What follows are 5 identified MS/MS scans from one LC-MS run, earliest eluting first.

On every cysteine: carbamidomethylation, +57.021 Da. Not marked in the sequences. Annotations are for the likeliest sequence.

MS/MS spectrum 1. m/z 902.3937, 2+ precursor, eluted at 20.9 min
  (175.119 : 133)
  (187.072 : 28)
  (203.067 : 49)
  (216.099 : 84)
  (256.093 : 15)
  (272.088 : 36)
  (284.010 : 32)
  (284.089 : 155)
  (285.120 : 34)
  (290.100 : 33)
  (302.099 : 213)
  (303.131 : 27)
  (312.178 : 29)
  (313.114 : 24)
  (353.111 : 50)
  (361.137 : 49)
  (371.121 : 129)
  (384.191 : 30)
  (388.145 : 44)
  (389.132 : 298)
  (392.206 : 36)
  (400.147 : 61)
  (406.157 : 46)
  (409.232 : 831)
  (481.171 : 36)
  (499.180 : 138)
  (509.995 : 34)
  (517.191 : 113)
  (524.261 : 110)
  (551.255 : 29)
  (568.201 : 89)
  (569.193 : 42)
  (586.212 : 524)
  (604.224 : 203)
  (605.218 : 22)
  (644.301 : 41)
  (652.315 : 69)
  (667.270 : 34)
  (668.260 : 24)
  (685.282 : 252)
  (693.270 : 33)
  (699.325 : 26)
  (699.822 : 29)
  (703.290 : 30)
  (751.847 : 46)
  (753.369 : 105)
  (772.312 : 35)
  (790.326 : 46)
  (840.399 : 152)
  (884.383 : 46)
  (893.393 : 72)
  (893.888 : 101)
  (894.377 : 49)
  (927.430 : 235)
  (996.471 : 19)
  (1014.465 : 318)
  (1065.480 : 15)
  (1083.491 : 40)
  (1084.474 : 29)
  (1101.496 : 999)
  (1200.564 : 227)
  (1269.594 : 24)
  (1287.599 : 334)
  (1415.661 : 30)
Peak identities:
175.119 y1 +R
312.178 y2 +H
409.232 y3 +P
524.261 y4 +D
652.315 y5 +Q
753.369 y6 +T
840.399 y7 +S
927.430 y8 +S
1014.465 y9 +S
1101.496 y10 +S
551.255 y10²⁺
1200.564 y11 +V
1287.599 y12 +S
644.301 y12²⁺
1415.661 y13 +Q
751.847 y14²⁺ +S
187.072 b2 +[Acetyl]-GS
302.099 b3 +D
389.132 b4 +S
517.191 b5 +Q
604.224 b6 +S
703.290 b7 +V
790.326 b8 +S
392.206 y3-NH3
1083.491 y10-H2O
1084.474 y10-NH3
1269.594 y12-H2O
699.325 y13-H2O²⁺
699.822 y13-NH3²⁺
284.089 b3-H2O
371.121 b4-H2O
499.180 b5-H2O
586.212 b6-H2O
685.282 b7-H2O
772.312 b8-H2O
361.137 a4
893.393 precursor-H2O²⁺
893.888 precursor-NH3²⁺
203.067 SD internal
216.099 SQ internal
272.088 SDS-H2O internal
285.120 SQS-H2O internal
290.100 SDS internal
303.131 SQS internal
Interpretation: [Acetyl]-GSDSQSVSSSSTQDPHR, 0.99
Chemical formula: C69H110N24O33; Mass error: +3.4 ppm; Order not shown by the fragments: G1-S2

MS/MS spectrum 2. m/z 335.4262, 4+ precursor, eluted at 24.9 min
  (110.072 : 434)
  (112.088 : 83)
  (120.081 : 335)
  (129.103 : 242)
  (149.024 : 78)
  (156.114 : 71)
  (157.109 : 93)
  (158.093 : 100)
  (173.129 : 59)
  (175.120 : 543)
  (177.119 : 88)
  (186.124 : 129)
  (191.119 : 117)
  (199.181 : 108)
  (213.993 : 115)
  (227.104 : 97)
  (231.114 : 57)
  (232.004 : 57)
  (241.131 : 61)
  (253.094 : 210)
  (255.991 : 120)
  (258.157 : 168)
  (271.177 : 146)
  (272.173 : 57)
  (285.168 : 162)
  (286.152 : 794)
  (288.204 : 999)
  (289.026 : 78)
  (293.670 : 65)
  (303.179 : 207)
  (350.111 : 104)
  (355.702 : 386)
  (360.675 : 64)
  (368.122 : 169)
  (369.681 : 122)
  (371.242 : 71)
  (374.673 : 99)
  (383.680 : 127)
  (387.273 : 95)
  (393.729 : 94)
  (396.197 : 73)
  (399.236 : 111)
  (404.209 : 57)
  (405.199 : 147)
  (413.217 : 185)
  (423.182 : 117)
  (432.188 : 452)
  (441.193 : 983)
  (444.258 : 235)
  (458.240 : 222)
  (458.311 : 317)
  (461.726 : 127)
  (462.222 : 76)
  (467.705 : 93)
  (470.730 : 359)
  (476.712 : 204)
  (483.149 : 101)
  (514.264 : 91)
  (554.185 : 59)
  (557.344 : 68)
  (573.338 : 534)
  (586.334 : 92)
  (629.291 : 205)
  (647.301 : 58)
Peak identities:
175.120 y1 +R
288.204 y2 +L
387.273 y3 +V
458.311 y4 +A
573.338 y5 +D
355.702 y6²⁺ +H
413.217 y7²⁺ +D
470.730 y8²⁺ +D
286.152 b2 +RE
399.236 b3 +I
514.264 b4 +D
629.291 b5 +D
383.680 b6²⁺ +H
441.193 b7²⁺ +D
476.712 b8²⁺ +A
157.109 y1-H2O
158.093 y1-NH3
271.177 y2-NH3
404.209 y7-H2O²⁺
461.726 y8-H2O²⁺
191.119 b3-H2O²⁺
374.673 b6-H2O²⁺
432.188 b7-H2O²⁺
467.705 b8-H2O²⁺
258.157 a2
371.242 a3
253.094 DH internal
368.122 DDH internal
483.149 DDHD internal
110.072 imm H
112.088 imm R-NH3
Interpretation: REIDDHDAVLR, 0.99
Chemical formula: C55H91N19O20; Mass error: +5.2 ppm; Order not shown by the fragments: R1-E2

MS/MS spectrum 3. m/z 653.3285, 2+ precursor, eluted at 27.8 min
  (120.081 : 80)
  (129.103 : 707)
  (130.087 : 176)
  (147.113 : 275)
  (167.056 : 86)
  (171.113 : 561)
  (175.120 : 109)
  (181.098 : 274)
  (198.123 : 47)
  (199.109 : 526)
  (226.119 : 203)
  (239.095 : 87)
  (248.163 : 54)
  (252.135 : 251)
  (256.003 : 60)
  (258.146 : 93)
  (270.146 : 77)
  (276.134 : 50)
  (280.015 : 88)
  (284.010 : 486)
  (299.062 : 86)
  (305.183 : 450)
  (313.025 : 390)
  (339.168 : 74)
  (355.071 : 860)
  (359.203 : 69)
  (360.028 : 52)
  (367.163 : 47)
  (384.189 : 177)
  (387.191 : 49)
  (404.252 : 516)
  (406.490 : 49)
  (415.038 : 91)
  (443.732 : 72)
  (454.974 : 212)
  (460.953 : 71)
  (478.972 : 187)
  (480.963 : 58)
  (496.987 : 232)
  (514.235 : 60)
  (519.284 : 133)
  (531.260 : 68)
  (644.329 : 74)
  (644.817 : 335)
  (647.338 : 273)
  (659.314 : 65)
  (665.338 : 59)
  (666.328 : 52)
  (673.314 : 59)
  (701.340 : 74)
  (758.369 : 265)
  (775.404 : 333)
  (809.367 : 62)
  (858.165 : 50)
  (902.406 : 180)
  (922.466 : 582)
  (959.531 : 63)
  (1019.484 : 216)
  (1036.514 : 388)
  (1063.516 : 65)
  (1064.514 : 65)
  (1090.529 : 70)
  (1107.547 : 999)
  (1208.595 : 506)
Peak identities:
147.113 y1 +K
248.163 y2 +T
305.183 y3 +G
404.252 y4 +V
519.284 y5 +D
647.338 y6 +Q
775.404 y7 +Q
922.466 y8 +F
1036.514 y9 +N
1107.547 y10 +A
1208.595 y11 +T
199.109 b2 +PT
270.146 b3 +A
384.189 b4 +N
531.260 b5 +F
659.314 b6 +Q
902.406 b8 +QD
129.103 y1-H2O
130.087 y1-NH3
758.369 y7-NH3
1019.484 y9-NH3
1090.529 y10-NH3
181.098 b2-H2O
252.135 b3-H2O
367.163 b4-NH3
514.235 b5-NH3
171.113 a2
644.329 precursor-H2O²⁺
644.817 precursor-NH3²⁺
258.146 VGT internal
276.134 FQ internal
120.081 imm F
Interpretation: PTANFQQDVGTK, 0.99
Chemical formula: C56H88N16O20; Mass error: +4.9 ppm; Order not shown by the fragments: none

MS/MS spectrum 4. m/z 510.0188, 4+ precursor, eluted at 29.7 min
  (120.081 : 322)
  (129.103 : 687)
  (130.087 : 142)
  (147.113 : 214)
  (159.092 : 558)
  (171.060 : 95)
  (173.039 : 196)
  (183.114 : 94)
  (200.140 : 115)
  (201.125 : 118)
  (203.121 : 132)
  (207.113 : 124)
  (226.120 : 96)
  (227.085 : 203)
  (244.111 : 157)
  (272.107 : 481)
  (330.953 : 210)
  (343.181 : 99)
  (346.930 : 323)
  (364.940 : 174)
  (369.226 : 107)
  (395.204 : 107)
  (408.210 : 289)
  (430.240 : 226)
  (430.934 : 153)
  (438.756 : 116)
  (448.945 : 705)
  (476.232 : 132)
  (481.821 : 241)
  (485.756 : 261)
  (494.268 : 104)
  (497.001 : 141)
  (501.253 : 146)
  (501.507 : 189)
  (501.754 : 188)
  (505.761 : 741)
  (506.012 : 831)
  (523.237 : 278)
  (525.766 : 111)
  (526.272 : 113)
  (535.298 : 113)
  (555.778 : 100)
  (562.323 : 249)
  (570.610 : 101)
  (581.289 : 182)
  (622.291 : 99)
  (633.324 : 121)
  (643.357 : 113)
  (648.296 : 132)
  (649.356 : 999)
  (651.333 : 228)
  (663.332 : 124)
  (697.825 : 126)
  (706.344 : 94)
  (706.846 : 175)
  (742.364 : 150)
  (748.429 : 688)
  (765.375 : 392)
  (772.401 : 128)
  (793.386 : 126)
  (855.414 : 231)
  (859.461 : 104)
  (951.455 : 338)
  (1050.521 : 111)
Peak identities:
147.113 y1 +K
408.210 y4 +SSS
523.237 y5 +D
651.333 y6 +K
765.375 y7 +N
951.455 y8 +W
476.232 y8²⁺
1050.521 y9 +V
525.766 y9²⁺
663.332 y11²⁺ +FQ
706.846 y12²⁺ +S
742.364 y13²⁺ +A
855.414 y15²⁺ +PE
570.610 y15³⁺
200.140 b2 +KA
430.240 b8²⁺
494.268 b9²⁺ +Q
129.103 y1-H2O
130.087 y1-NH3
633.324 y6-H2O
183.114 b2-NH3
485.756 b9-NH3²⁺
505.761 precursor-NH3⁴⁺
120.081 imm F
159.092 imm W
506.012 precursor-NH3⁴⁺ isotope
526.272 y9²⁺ isotope
Interpretation: KAKPEASFQVWNKDSSSK, 0.99
Chemical formula: C90H141N25O29; Mass error: +6.6 ppm; Order not shown by the fragments: K1-A2, P4-E5

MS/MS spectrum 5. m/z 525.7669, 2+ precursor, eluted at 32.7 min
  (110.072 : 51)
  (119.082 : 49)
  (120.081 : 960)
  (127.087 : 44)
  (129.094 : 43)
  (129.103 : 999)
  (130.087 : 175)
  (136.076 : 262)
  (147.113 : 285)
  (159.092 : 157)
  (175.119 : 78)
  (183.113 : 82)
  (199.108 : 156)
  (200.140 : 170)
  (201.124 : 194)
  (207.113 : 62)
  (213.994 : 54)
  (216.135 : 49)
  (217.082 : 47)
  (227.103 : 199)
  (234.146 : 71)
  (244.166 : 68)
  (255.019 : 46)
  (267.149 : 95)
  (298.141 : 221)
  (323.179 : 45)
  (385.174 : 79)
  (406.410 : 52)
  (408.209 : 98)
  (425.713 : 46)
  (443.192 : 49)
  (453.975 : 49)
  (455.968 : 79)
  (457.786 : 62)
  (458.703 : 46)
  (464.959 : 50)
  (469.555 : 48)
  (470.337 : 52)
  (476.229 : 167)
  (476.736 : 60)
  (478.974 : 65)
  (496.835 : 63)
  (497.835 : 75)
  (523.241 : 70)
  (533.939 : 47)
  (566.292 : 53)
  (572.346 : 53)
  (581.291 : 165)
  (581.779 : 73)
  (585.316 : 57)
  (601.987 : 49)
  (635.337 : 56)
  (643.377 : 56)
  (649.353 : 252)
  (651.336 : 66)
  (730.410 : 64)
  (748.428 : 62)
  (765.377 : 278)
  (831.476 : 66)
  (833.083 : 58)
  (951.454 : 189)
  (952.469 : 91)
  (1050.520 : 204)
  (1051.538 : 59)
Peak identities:
147.113 y1 +K
234.146 y2 +S
408.209 y4 +SS
523.241 y5 +D
651.336 y6 +K
765.377 y7 +N
951.454 y8 +W
476.229 y8²⁺
129.103 y1-H2O
130.087 y1-NH3
216.135 y2-H2O
1050.520 precursor
159.092 imm W
Interpretation: VWNKDSSSK, 0.99
Chemical formula: C45H71N13O16; Mass error: +4.8 ppm; Order not shown by the fragments: none

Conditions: The material is from Homo sapiens. Fragmentation: HCD.